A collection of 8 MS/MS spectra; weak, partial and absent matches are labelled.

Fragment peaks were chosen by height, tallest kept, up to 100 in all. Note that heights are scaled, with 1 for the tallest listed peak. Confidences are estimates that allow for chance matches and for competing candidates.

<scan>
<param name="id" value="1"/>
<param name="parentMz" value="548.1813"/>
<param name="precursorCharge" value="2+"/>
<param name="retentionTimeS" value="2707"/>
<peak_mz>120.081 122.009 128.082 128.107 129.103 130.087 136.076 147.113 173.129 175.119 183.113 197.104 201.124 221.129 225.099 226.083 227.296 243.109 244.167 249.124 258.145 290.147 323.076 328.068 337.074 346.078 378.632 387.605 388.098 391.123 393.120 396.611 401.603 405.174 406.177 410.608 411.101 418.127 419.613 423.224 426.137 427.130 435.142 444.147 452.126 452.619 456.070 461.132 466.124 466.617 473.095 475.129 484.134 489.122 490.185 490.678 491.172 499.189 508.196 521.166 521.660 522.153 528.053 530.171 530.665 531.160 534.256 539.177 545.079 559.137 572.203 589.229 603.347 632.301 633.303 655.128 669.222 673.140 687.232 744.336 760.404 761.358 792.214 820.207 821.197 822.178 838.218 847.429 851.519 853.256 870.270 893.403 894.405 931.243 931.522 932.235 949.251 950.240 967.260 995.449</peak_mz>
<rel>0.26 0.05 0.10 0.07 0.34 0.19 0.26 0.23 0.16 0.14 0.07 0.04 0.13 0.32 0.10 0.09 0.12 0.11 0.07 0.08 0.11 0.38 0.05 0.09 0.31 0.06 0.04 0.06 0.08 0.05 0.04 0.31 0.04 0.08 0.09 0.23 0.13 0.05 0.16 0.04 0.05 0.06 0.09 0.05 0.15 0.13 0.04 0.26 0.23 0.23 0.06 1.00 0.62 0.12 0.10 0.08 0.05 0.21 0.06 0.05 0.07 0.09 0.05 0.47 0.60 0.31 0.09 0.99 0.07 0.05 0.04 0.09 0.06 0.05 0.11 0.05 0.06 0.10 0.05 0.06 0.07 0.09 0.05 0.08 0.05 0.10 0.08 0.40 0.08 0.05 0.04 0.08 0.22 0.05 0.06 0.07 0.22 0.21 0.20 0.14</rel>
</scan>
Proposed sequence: QNC[Methylthio]DQFEK with a calcium ion in place of two protons (+37.947 Da) (unlocalised)
Posterior probability: 0.90
From protein: Albumin (ALB, P02769)
Location: 413-420
Taxon: Bos taurus
Peak labels: 120.081 Imm-F, 129.103 y1-H2O, 130.087 y1-NH3, 147.113 y1, 225.099 b2-H2O, 226.083 b2-NH3, 243.109 b2, 258.145 y2-H2O, 418.127 y6-H2O(2+), 423.224 y3, 427.130 y6(2+), 528.053 b4-NH3, 534.256 y4-NH3, 539.177 prec-H2O(2+), 545.079 b4, 655.128 b5-H2O, 673.140 b5, 687.232 y5-NH3, 792.214 a6, 820.207 b6, 853.256 y6, 931.243 b7-H2O, 949.251 b7

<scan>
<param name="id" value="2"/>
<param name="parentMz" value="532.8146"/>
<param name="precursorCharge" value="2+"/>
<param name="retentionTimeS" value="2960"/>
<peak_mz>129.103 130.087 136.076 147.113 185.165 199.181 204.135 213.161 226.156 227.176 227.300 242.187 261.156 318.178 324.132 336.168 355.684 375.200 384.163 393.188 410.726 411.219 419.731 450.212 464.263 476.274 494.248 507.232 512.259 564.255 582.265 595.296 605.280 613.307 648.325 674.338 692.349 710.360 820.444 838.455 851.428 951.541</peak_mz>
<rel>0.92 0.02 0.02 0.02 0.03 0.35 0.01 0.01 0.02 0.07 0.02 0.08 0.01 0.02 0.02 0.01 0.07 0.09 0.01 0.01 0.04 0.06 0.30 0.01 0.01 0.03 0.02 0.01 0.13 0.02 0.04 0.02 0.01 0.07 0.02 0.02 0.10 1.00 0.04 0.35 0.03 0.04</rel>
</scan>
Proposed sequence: IIKPTHGGGGK
Posterior probability: 0.99
Monoisotopic mass: 1063.6138 Da
Peak labels: 129.103 y1-H2O, 130.087 y1-NH3, 147.113 y1, 199.181 a2, 204.135 y2, 226.156 internal-KP, 227.176 b2, 242.187 internal-IK, 261.156 y3, 318.178 y4, 336.168 internal-PTH, 355.684 y8(2+), 375.200 y5, 393.188 internal-PTHG, 410.726 y9-H2O(2+), 411.219 y9-NH3(2+), 419.731 y9(2+), 450.212 internal-PTHGG, 464.263 internal-KPTH, 476.274 y10(2+), 507.232 internal-PTHGGG, 512.259 y6, 595.296 y7-H2O, 613.307 y7, 692.349 y8-H2O, 710.360 y8, 820.444 y9-H2O, 838.455 y9, 951.541 y10

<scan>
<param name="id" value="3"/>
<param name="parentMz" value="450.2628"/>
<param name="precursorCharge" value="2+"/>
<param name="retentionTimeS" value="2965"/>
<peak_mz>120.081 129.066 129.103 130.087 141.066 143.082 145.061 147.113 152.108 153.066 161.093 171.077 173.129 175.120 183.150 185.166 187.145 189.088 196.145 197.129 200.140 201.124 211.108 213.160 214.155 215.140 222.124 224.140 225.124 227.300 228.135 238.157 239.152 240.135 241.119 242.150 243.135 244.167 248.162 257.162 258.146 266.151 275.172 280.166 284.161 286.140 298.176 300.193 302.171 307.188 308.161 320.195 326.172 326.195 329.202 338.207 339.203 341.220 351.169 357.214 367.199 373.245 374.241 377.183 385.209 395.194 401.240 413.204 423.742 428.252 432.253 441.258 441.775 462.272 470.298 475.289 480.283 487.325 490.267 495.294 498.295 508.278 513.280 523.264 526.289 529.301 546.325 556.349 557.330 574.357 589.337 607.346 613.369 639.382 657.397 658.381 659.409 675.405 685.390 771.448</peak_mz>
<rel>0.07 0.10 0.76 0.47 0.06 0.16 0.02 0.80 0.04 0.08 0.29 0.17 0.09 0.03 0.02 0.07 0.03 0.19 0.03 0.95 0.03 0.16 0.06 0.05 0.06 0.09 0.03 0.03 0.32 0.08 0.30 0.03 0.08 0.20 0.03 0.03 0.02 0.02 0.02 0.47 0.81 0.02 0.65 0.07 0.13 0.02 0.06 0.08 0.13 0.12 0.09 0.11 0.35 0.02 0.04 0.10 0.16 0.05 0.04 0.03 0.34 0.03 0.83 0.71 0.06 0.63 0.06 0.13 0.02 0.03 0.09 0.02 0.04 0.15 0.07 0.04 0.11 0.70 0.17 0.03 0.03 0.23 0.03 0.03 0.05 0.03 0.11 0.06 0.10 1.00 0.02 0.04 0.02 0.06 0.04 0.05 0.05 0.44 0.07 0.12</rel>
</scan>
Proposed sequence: E[Dehydrated]LTSLVQK
Posterior probability: 0.60
Could also be: ELT[Dehydrated]SLVQK (0.25)
Peak labels, taking the likeliest candidate: 129.103 y1-H2O, 130.087 y1-NH3, 147.113 y1, 161.093 internal-TS-CO, 171.077 internal-TS-H2O, 173.129 internal-SL-CO, 185.166 internal-LV-CO, 187.145 internal-LT-CO, 189.088 internal-TS, 197.129 a2, 200.140 internal-VQ-CO, 201.124 internal-SL, 213.160 internal-LV, 215.140 internal-LT, 225.124 b2, 228.135 internal-VQ, 244.167 y4(2+), 257.162 y2-H2O, 258.146 y2-NH3, 275.172 y2, 284.161 internal-LTS-H2O, 298.176 a3, 300.193 internal-SLV, 302.171 internal-LTS, 308.161 b3-H2O, 326.172 b3, 329.202 y6-H2O(2+), 338.207 y6(2+), 341.220 internal-LVQ, 357.214 y3-NH3, 374.241 y3, 385.209 a4, 395.194 b4-H2O, 401.240 internal-TSLV, 413.204 b4, 428.252 internal-SLVQ, 441.258 prec-H2O(2+), 470.298 y4-NH3, 487.325 y4, 498.295 a5, 508.278 b5-H2O, 526.289 b5, 556.349 y5-H2O, 557.330 y5-NH3, 574.357 y5, 607.346 b6-H2O, 657.397 y6-H2O, 658.381 y6-NH3, 675.405 y6

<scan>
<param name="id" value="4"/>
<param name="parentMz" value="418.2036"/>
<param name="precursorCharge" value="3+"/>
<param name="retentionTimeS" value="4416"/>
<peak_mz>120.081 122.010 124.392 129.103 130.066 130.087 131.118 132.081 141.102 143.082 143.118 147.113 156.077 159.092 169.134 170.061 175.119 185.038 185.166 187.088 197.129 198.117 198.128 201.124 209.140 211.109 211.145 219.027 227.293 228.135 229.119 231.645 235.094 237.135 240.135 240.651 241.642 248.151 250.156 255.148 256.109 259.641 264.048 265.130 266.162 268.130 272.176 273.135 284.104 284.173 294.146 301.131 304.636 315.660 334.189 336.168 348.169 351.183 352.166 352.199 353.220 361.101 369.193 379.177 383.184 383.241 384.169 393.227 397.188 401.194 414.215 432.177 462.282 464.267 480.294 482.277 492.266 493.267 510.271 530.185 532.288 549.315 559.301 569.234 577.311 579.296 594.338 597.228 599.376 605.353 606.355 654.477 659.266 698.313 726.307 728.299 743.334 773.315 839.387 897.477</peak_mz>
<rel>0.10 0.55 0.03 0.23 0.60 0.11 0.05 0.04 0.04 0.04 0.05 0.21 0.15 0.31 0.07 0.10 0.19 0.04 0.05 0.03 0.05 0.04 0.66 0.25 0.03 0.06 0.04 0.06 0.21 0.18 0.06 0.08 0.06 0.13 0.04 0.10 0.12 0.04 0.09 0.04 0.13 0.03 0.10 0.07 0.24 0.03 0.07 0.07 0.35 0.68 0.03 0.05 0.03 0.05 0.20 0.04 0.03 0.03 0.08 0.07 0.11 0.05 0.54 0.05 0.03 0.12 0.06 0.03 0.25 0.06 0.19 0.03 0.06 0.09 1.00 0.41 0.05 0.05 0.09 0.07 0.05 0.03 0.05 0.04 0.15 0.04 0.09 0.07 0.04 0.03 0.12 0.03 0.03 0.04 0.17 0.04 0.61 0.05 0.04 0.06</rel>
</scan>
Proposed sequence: unidentified

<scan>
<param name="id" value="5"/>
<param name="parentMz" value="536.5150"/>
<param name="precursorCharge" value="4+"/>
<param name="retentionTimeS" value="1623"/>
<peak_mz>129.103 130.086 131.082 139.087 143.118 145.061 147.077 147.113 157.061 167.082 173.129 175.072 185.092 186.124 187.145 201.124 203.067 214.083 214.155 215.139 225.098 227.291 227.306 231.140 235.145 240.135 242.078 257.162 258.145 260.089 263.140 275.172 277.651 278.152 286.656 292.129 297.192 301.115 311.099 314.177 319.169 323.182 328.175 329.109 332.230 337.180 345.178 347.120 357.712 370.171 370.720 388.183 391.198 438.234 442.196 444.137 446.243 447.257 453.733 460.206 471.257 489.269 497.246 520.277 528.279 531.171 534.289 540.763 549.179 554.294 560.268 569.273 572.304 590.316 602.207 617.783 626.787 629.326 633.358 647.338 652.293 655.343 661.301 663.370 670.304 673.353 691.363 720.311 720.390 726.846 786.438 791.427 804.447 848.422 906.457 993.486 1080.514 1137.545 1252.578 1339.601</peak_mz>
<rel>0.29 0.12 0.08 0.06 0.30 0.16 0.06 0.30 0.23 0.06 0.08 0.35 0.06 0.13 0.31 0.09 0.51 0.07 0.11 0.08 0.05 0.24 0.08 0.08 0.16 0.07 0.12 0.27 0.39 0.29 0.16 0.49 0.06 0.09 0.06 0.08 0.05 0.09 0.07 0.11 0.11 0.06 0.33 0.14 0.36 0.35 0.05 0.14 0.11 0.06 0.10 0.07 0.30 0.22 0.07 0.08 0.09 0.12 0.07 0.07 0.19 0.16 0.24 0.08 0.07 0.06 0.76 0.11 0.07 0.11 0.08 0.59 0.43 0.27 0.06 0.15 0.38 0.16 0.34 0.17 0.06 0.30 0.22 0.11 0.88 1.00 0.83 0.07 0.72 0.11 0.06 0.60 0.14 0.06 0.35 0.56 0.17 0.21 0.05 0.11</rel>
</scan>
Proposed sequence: LDGSRIDVISGSDLETSNIK with an aluminium ion in place of three protons (+23.958 Da) (unlocalised)
Posterior probability: 0.40
Peak labels: 129.103 y1-H2O, 130.086 y1-NH3, 147.113 y1, 231.140 y4(2+), 240.135 internal-ISG-H2O, 242.078 internal-GSD-H2O, 258.145 internal-ISG, 260.089 internal-GSD, 337.180 y6-H2O(2+), 345.178 internal-ISGS, 347.120 internal-SGSD, 497.246 b9(2+), 540.763 b10(2+), 560.268 b11-H2O(2+), 569.273 b11(2+), 661.301 b13-H2O(2+), 670.304 b13(2+), 673.353 y6-H2O, 691.363 y6, 726.846 b14(2+), 786.438 y7-H2O, 804.447 y7, 993.486 b9, 1080.514 b10, 1137.545 b11, 1339.601 b13

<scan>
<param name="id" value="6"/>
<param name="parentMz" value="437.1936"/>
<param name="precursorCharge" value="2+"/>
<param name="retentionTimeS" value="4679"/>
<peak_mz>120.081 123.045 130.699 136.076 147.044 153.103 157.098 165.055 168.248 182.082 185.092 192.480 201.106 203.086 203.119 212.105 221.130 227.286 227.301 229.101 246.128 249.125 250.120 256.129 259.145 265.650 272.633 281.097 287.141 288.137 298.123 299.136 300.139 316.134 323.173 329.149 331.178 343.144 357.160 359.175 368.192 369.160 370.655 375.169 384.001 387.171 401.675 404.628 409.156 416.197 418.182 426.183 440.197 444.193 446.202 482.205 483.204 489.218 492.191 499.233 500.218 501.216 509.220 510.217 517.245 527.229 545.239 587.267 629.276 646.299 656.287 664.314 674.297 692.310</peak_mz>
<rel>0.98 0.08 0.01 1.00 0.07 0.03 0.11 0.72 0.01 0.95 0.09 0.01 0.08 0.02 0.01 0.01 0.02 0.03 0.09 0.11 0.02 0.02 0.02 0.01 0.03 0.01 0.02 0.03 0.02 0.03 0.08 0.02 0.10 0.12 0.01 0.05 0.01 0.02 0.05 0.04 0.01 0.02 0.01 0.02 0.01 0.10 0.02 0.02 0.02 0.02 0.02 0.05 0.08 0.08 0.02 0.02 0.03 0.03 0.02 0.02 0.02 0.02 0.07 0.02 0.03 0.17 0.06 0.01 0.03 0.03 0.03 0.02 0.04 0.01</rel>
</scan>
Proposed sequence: SPMAGTFY
Posterior probability: 0.99
Monoisotopic mass: 872.3738 Da
Peak labels: 120.081 Imm-F, 136.076 Imm-Y, 157.098 a2, 182.082 y1, 185.092 b2, 201.106 internal-PM-CO, 203.086 internal-MA, 221.130 internal-TF-CO, 229.101 internal-PM, 249.125 internal-TF, 288.137 a3, 298.123 b3-H2O, 300.139 internal-PMA, 316.134 b3, 329.149 y2, 357.160 internal-PMAG, 359.175 a4, 369.160 b4-H2O, 387.171 b4, 416.197 a5, 426.183 b5-H2O, 444.193 b5, 517.245 a6, 527.229 b6-H2O, 545.239 b6, 664.314 a7, 674.297 b7-H2O, 692.310 b7

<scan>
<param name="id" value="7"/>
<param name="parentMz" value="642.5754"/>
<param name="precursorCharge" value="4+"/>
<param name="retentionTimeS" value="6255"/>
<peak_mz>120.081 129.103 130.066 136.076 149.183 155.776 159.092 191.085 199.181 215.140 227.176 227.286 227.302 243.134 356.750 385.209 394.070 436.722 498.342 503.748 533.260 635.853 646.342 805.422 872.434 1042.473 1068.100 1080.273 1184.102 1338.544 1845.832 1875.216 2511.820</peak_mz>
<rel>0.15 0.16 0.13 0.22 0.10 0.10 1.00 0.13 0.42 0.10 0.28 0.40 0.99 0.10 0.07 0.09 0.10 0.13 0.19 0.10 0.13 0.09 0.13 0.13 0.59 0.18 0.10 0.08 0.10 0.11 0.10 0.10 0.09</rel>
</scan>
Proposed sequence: ILLEN[Deamidated]GQSHLFQQWPELGVDDK
Posterior probability: 0.55
Peak labels: 120.081 Imm-F, 129.103 y1-H2O, 159.092 Imm-W, 199.181 a2, 215.140 internal-LE-CO, 227.176 b2, 243.134 internal-LE, 385.209 internal-LGVD, 436.722 y8(2+), 533.260 y5, 646.342 y6, 872.434 y8

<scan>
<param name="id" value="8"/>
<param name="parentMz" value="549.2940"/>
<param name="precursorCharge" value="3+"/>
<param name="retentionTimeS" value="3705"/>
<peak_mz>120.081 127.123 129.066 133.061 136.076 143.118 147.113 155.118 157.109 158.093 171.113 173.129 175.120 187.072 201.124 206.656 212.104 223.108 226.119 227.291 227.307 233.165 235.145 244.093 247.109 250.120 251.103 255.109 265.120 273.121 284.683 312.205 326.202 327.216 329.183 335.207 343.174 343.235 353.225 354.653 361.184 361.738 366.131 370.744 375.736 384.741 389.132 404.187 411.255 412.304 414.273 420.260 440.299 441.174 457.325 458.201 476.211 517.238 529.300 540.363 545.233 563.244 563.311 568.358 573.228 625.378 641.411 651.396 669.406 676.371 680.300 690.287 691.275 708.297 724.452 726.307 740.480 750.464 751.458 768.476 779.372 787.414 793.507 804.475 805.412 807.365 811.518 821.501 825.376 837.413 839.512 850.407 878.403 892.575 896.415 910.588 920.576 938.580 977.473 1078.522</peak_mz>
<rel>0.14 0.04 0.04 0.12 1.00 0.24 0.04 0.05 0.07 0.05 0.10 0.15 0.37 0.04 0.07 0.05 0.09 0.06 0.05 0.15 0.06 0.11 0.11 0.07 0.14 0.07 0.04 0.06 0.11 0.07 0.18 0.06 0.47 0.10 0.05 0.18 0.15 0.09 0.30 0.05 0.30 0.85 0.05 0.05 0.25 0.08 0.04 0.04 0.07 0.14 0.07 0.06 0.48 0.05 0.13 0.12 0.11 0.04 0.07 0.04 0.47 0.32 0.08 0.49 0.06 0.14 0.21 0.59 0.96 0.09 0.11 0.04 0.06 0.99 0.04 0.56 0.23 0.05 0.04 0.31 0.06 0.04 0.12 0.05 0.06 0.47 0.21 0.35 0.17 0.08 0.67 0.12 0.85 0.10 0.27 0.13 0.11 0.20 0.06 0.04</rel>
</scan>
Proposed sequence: unknown

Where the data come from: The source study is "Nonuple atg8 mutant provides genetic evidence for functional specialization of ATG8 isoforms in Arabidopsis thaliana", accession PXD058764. Taxonomy: Arabidopsis thaliana. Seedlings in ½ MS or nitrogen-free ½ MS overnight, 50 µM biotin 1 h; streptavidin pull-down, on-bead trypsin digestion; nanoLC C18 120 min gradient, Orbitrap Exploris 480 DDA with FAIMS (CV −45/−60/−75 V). The sample: strain: Col-0; material: seedlings, 7-day-old; extract: streptavidin pull-down of biotinylated proteins, on-bead trypsin digest. Protease: trypsin. Which instrument and fragmentation? Orbitrap Exploris 480 and HCD.